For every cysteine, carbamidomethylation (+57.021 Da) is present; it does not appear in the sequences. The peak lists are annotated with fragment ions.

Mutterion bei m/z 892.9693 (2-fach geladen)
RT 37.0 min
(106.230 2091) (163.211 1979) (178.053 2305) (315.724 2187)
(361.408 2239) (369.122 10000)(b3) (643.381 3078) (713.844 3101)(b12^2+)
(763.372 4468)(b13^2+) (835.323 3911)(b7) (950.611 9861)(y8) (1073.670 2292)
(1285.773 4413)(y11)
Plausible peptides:
  [-17.0265]-QPCMPTHPQRPLVLK (confidence 0.90)
Modifications: cyclisation to pyroglutamate on the N-terminus; Molecular formula: C79H129N23O20S2; Error: +0.8 ppm; Cleavages seen: 5 of 14; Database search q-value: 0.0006; Observed mass: 1783.924 Da; Residues whose order the peaks leave open: Q1-C3, P5-H7, P8-L12, L14-K15

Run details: The protease here was trypsin. Spectra were recorded on Q Exactive using HCD fragmentation.